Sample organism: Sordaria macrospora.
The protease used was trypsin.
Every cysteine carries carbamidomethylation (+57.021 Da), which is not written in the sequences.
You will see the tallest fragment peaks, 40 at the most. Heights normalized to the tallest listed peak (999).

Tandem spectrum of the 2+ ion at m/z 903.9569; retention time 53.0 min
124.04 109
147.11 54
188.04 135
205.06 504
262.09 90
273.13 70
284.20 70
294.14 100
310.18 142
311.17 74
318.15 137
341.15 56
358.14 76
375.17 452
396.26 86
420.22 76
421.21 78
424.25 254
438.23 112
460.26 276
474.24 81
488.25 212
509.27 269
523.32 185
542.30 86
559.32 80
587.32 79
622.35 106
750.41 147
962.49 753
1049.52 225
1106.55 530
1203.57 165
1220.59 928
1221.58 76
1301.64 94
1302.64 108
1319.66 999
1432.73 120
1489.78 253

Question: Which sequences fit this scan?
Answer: GM(ox)IGIVNGSPDQLAQYK
Estimated probability: 99%
Other contenders: none close

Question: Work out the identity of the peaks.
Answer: 1319.66 [y12], 1220.59 [y11], 962.49 [y8], 1106.55 [y10], 205.06 [b2], 375.17 [b4], 460.26 [a5], 509.27 [y4], 424.25 [b5-CH4SO], 1049.52 [y9], 488.25 [b5], 523.32 [b6-CH4SO], 1203.57 [y11-NH3], 750.41 [y6], 310.18 [y2], 318.15 [b3], 1432.73 [y13], 438.23 [y3], 1302.64 [y12-NH3], 622.35 [y5], 1301.64 [y12-H2O], 587.32 [b6], 421.21 [y3-NH3], 420.22 [y3-H2O], 311.17 [b4-CH4SO], 284.20 [int IGI], 341.15 [int PDQ], 147.11 [y1]

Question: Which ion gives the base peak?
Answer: The peak at m/z 1319.66 is y12: the last 12 residues (VNGSPDQLAQYK), charge 1+.

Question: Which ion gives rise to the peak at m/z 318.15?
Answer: Identity of m/z 318.15: b3 - the first 3 residues (GMI), charge 1+.